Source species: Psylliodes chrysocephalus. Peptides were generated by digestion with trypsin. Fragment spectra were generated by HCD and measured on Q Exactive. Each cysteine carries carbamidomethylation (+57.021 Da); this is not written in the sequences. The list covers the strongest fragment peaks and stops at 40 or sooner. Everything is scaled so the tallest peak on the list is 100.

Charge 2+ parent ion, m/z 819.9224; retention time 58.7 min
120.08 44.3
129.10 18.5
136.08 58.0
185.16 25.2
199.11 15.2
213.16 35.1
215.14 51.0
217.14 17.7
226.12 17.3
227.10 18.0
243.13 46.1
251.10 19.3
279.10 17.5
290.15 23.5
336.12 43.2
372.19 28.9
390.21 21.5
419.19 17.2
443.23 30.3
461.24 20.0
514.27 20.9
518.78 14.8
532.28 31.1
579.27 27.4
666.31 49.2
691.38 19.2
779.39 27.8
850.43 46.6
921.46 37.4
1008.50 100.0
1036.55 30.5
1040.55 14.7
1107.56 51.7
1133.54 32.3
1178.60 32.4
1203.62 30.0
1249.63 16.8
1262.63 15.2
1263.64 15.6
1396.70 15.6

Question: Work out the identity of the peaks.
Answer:
| m/z | ion |
|---|---|
| 120.08 | immonium F |
| 129.10 | y1-H2O |
| 215.14 | a2 |
| 243.13 | b2 |
| 290.15 | FAA internal |
| 372.19 | b3-H2O |
| 443.23 | b4-H2O |
| 461.24 | b4 |
| 514.27 | b5-H2O |
| 532.28 | b5 |
| 579.27 | y6 |
| 666.31 | y7 |
| 779.39 | y8 |
| 850.43 | y9 |
| 921.46 | y10 |
| 1008.50 | y11 |
| 1107.56 | y12 |
| 1178.60 | y13 |
| 1249.63 | y14 |
| 1396.70 | y15 |

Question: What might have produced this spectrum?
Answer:
#1 EIFAAVSAALSSSSNGK [near certain]

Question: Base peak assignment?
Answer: The signal at m/z 1008.50 corresponds to y11, namely the last 11 residues (SAALSSSSNGK), charge 1+.

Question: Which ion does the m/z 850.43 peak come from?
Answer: That's y9 at m/z 850.43, in other words the last 9 residues (ALSSSSNGK), charge 1+.

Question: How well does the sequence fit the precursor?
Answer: Theoretical m/z = 819.9203, thus error = +2.6 ppm.

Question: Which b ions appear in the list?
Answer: b2, b4 and b5.